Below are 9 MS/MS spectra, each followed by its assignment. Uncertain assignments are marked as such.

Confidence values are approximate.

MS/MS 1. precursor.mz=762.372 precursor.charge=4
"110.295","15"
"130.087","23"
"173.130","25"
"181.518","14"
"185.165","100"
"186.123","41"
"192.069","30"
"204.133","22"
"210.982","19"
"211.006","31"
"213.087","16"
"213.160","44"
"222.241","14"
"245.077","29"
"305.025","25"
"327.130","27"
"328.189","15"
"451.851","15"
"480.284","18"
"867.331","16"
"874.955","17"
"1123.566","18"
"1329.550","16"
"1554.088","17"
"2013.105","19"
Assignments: 204.133 (y2) | 480.284 (y4) | 1123.566 (y20++) | 213.160 (b2) | 328.189 (b3) | 130.087 (y1-NH3) | 186.123 (y2-H2O) | 185.165 (a2) | 327.130 (PDN internal)
Candidate peptides:
1. VLDEMNVPDNATTVTVTNKEEHEYLGK, uncertain, 60%

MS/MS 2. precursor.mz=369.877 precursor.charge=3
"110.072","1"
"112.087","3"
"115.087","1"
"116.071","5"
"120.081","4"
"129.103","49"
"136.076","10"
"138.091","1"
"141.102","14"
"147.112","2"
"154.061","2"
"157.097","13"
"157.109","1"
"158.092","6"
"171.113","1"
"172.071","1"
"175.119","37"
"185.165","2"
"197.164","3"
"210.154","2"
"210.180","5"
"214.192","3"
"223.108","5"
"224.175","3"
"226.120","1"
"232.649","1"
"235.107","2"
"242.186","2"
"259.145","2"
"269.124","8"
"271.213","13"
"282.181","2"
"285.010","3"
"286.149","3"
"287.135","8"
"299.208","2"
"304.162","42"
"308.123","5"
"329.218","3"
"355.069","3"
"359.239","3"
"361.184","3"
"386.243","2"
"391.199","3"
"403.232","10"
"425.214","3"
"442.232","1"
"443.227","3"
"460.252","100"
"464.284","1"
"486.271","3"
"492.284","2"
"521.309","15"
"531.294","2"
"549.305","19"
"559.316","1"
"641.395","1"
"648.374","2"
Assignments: 175.119 (y1) | 304.162 (y2) | 403.232 (y3) | 460.252 (y4) | 559.316 (y5) | 242.186 (b2) | 329.218 (b3) | 492.284 (b4) | 549.305 (b5) | 648.374 (b6) | 157.109 (y1-H2O) | 158.092 (y1-NH3) | 286.149 (y2-H2O) | 287.135 (y2-NH3) | 443.227 (y4-NH3) | 425.214 (y8-NH3++) | 224.175 (b2-H2O) | 531.294 (b5-H2O) | 214.192 (a2) | 464.284 (a4) | 521.309 (a5) | 129.103 (GV-CO internal) | 157.097 (GV internal) | 308.123 (SYG internal) | 112.087 (imm(R-NH3)) | 136.076 (imm(Y))
Candidate peptides:
1. KISYGVGVER, secure, 99%

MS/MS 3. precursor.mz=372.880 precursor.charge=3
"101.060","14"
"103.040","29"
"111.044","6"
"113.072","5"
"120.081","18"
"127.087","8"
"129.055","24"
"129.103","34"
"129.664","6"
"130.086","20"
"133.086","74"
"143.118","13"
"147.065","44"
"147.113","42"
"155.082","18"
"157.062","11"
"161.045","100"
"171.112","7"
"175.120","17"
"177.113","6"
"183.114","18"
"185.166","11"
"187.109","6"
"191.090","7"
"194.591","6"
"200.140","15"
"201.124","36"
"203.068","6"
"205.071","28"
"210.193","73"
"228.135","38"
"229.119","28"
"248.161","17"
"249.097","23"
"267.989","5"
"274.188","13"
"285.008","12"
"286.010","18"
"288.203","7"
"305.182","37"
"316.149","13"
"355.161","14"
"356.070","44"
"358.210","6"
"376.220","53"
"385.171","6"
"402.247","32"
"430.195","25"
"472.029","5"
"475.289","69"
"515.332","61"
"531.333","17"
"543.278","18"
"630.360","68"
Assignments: 147.113 (y1) | 248.161 (y2) | 305.182 (y3) | 376.220 (y4) | 475.289 (y5) | 203.068 (b2) | 316.149 (b3) | 430.195 (b4) | 543.278 (b5) | 129.103 (y1-H2O) | 130.086 (y1-NH3) | 358.210 (y4-H2O) | 228.135 (VAG internal)
Candidate peptides:
1. SDINLVVAGTK, secure, 99%

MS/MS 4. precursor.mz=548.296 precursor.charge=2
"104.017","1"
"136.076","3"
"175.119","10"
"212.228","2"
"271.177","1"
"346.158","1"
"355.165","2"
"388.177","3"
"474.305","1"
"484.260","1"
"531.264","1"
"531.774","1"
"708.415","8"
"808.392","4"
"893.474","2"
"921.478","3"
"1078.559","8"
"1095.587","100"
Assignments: 175.119 (y1) | 474.305 (y4) | 708.415 (y6) | 388.177 (b3) | 355.165 (b6++) | 808.392 (b7) | 921.478 (b8) | 271.177 (y2-NH3) | 346.158 (b6-H2O++) | 893.474 (a8) | 1095.587 (prec)
Candidate peptides:
1. C[+71.0371]GRPHSVIR, probable, 90%

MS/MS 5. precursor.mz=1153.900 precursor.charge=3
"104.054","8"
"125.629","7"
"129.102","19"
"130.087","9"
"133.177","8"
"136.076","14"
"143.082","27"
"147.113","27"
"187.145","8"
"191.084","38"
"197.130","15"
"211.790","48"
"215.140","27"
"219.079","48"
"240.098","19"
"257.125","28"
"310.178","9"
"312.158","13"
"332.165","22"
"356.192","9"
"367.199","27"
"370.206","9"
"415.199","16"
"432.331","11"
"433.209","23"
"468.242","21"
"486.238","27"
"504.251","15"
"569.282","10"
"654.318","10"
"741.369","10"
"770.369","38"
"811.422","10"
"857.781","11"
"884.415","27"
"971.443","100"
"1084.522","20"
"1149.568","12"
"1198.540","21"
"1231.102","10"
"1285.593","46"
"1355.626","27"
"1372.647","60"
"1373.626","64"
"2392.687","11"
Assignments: 147.113 (y1) | 310.178 (y2) | 367.199 (y3) | 468.242 (y4) | 569.282 (y5) | 770.369 (y7) | 884.415 (y8) | 971.443 (y9) | 1084.522 (y10) | 1285.593 (y12) | 1372.647 (y13) | 219.079 (b2) | 332.165 (b3) | 433.209 (b4) | 504.251 (b5) | 129.102 (y1-H2O) | 130.087 (y1-NH3) | 1355.626 (y13-NH3) | 415.199 (b4-H2O) | 486.238 (b5-H2O) | 191.084 (a2) | 187.145 (LT-CO internal) | 197.130 (LT-H2O internal) | 215.140 (LT internal) | 257.125 (QQ internal) | 356.192 (LNQ internal) | 370.206 (QLQ internal) | 104.054 (imm(M)) | 136.076 (imm(Y))
Candidate peptides:
1. SMLTASTTLNQLQQQIDTISSNLSNSNTTGYK, probable, 90%

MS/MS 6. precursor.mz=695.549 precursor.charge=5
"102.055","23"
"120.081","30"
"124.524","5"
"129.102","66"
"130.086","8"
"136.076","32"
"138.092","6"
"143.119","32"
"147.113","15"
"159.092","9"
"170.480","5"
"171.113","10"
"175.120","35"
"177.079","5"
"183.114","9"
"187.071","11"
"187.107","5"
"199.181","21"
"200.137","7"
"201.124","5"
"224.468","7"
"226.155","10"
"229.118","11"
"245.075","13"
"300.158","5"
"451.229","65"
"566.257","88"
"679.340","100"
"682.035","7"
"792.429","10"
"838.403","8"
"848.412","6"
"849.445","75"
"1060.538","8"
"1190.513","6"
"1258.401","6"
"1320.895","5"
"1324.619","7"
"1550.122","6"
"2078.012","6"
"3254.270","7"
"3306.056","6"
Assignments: 175.120 (y1) | 451.229 (y3) | 566.257 (y4) | 679.340 (y5) | 792.429 (y6) | 849.445 (y7) | 143.119 (LG-CO internal) | 171.113 (LG internal) | 187.071 (GE internal) | 201.124 (DI-CO internal) | 226.155 (KP internal) | 229.118 (DI internal) | 245.075 (DE internal) | 102.055 (imm(E)) | 120.081 (imm(F)) | 136.076 (imm(Y)) | 159.092 (imm(W))
Candidate peptides:
1. KWGEKPSFAYEPKPHWDIADELGILDFER, uncertain, 60%

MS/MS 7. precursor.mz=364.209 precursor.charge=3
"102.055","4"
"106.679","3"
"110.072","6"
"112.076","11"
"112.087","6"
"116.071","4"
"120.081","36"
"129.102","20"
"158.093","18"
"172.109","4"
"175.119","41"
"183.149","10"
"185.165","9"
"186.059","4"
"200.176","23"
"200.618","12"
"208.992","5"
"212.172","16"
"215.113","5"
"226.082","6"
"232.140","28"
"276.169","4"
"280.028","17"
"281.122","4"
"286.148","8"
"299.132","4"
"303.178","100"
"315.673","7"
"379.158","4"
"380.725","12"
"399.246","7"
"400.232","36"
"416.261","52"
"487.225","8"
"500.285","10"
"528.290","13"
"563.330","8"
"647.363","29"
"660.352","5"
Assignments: 175.119 (y1) | 232.140 (y2) | 303.178 (y3) | 416.261 (y4) | 563.330 (y5) | 399.246 (b3) | 528.290 (b4) | 158.093 (y1-NH3) | 215.113 (y2-NH3) | 286.148 (y3-NH3) | 102.055 (imm(E)) | 112.087 (imm(R-NH3)) | 120.081 (imm(F))
Candidate peptides:
1. RKNEFLAGR, secure, 99%

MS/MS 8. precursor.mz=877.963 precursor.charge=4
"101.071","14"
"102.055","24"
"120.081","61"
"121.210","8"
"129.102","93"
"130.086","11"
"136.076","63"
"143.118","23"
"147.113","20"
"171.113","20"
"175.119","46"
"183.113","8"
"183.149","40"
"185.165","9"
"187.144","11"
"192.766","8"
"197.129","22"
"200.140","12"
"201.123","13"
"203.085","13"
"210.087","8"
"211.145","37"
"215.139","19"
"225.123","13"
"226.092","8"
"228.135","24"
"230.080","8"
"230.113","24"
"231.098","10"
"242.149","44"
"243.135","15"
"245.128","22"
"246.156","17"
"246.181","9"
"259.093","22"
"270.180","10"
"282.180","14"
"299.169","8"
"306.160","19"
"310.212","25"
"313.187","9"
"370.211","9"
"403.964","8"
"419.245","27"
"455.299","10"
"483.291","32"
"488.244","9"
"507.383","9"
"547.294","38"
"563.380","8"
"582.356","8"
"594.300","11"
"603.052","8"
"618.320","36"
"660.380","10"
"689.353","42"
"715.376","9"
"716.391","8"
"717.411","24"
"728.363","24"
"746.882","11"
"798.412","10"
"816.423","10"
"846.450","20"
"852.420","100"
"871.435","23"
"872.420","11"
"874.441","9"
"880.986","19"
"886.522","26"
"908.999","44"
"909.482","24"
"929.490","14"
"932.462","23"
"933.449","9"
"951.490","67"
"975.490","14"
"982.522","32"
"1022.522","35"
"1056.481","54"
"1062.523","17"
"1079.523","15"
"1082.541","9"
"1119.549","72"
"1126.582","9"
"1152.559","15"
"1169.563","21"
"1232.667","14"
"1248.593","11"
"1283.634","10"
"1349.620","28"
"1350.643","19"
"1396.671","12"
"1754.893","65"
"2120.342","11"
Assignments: 147.113 (y1) | 246.181 (y2) | 886.522 (y8) | 908.999 (y17++) | 230.080 (b2) | 715.376 (b6) | 816.423 (b7) | 594.300 (b10++) | 129.102 (y1-H2O) | 130.086 (y1-NH3) | 215.139 (y4-NH3++) | 798.412 (b7-H2O) | 1022.522 (b19-NH3++) | 1119.549 (b21-NH3++) | 102.055 (imm(E)) | 120.081 (imm(F))
Candidate peptides:
1. NDKPFITLEEASSLFGPLTHGRPDPLTESIVK, probable, 90%

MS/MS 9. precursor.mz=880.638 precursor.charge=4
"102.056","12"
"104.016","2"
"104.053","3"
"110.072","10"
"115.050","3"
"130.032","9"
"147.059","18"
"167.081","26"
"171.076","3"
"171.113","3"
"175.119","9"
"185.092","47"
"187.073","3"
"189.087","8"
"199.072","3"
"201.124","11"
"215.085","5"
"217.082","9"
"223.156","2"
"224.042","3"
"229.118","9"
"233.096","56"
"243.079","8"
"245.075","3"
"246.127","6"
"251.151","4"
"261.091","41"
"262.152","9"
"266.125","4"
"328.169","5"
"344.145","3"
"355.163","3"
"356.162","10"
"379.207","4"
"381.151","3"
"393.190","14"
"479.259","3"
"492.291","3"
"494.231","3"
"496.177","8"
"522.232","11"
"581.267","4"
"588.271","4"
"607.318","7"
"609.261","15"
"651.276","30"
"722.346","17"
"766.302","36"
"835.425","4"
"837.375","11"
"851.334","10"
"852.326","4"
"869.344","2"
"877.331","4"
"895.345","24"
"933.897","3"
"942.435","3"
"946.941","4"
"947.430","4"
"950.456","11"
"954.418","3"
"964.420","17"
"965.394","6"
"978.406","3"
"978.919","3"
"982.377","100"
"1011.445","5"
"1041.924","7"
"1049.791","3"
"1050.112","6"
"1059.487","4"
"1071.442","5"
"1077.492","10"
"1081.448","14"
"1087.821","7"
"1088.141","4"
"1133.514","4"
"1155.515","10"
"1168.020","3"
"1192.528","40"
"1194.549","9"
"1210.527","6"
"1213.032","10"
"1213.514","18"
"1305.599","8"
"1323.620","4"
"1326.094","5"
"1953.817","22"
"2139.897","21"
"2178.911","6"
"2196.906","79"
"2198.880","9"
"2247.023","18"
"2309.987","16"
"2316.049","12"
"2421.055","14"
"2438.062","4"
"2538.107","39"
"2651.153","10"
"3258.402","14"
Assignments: 175.119 (y1) | 262.152 (y2) | 393.190 (y3) | 522.232 (y4) | 651.276 (y5) | 766.302 (y6) | 895.345 (y7) | 982.377 (y8) | 1081.448 (y9) | 933.897 (y16++) | 1953.817 (y17) | 1041.924 (y18++) | 2139.897 (y19) | 2196.906 (y20) | 2309.987 (y21) | 1155.515 (y21++) | 1213.032 (y22++) | 2538.107 (y23) | 2651.153 (y24) | 1326.094 (y24++) | 261.091 (b2) | 869.344 (b8) | 1210.527 (b11) | 1323.620 (b12) | 3258.402 (b30) | 877.331 (y7-H2O) | 2178.911 (y20-H2O) | 243.079 (b2-H2O) | 356.162 (b3-H2O) | 851.334 (b8-H2O) | 964.420 (b9-H2O) | 1077.492 (b10-H2O) | 1192.528 (b11-H2O) | 1305.599 (b12-H2O) | 946.941 (b18-H2O++) | 947.430 (b18-NH3++) | 1059.487 (b21-H2O++) | 2247.023 (b22-H2O) | 2421.055 (b23-H2O) | 102.056 (a1) | 233.096 (a2) | 115.050 (GG internal) | 171.076 (ST-H2O internal) | 171.113 (IG internal) | 187.073 (GE internal) | 189.087 (ST internal) | 199.072 (ES-H2O internal) | 201.124 (ID-CO internal) | 217.082 (ES internal) | 223.156 (HI-CO internal) | 229.118 (ID internal) | 245.075 (ED internal) | 251.151 (HI internal) | 266.125 (GAH internal) | 344.145 (IDD internal) | 355.163 (PGAE internal) | 379.207 (GAHI internal) | 381.151 (DGAH internal) | 479.259 (HIID internal) | 104.053 (imm(M)) | 110.072 (imm(H))
Candidate peptides:
1. EMIDDGAHIIDIGGESTRPGAEC[+71.0371]VSEDEEMSR, probable, 90%

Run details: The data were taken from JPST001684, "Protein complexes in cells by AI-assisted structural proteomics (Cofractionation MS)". The sample originates from Bacillus subtilis subsp. subtilis str. 168. The digesting enzyme was trypsin. For these measurements the instrument was Q Exactive.